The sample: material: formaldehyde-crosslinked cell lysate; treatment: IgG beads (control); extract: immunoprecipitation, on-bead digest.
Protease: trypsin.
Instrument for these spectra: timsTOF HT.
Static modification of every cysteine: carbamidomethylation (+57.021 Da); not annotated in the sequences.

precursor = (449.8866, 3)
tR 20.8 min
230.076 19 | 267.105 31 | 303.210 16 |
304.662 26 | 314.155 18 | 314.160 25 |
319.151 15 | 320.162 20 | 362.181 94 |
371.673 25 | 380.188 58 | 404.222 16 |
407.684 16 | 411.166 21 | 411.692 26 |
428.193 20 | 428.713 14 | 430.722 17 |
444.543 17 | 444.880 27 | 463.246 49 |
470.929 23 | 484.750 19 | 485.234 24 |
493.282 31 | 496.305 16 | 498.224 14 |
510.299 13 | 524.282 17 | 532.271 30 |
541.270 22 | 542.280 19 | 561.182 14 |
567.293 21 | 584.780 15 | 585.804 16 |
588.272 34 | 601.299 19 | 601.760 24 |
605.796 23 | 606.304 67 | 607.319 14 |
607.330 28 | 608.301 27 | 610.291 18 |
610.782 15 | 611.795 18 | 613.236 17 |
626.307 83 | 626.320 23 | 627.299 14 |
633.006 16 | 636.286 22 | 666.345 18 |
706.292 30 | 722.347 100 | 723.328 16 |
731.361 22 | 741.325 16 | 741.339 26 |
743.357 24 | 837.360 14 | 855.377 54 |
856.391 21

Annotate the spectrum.
230.076 → int. ND
267.105 → b2
303.210 → y2
362.181 → b3-H2O
380.188 → b3
428.193 → y6++
463.246 → y3
493.282 → b4
532.271 → y8-H2O++
541.270 → y8++
605.796 → y9++
607.319 → b5
608.301 → y4-H2O
626.307 → y4
722.347 → b6
723.328 → y5-H2O
741.339 → y5
837.360 → y6-H2O
855.377 → y6

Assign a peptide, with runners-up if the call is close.
HEILNDYCRK
Estimated probability: 99%

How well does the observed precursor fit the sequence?
Compared with the calculated m/z (449.8873), the error amounts to -1.6 ppm.

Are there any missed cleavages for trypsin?
The enzyme failed to cut after R9, giving a count of 1.